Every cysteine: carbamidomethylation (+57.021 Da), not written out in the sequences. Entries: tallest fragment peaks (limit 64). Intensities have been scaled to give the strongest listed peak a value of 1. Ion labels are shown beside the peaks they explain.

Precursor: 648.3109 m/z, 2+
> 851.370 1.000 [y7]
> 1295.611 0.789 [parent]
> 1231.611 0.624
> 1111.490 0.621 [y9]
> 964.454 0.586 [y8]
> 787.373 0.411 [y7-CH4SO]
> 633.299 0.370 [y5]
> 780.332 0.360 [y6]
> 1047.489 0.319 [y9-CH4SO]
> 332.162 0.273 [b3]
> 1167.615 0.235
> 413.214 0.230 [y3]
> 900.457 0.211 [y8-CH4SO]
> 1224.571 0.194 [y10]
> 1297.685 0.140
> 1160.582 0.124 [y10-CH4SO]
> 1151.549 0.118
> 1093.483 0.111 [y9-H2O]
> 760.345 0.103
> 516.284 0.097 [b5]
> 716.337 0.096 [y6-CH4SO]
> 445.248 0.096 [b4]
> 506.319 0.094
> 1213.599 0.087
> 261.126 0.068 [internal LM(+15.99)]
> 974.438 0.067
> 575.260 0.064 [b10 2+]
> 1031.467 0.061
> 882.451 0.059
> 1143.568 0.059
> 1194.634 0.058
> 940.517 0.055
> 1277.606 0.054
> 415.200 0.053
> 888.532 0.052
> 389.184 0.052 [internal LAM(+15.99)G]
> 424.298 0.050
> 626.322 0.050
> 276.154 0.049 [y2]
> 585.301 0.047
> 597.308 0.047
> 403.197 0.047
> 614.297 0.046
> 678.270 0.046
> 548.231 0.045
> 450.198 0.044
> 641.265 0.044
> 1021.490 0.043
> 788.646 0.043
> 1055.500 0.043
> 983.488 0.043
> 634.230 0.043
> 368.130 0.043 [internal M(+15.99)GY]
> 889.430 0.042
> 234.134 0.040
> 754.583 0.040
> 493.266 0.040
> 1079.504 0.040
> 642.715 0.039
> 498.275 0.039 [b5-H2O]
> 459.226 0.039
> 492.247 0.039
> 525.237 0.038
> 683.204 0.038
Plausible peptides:
- ALM(+15.99)LAM(+15.99)GYHEK: 99%
Modified residues: oxidation on M3 and oxidation on M6
Molecular formula: C56H90N14O17S2
Monoisotopic mass: 1294.6050 Da
Error: +1.7 ppm
Matched intensity: 67%
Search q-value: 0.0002
Protein: NEDD8 ultimate buster 1 (Nub1, P54729)
Location: 232-242

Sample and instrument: The specimen is from Mus musculus. Sample conditions: treatment: proximity-dependent biotinylation of Lima1 interactors; extract: anti-biotin antibody enrichment of biotinylated peptides. Peptides were produced with trypsin as the protease. Measured on timsTOF Pro. Peaks come from MaxQuant's processed lists, in which most multiply charged fragments are given as 1+.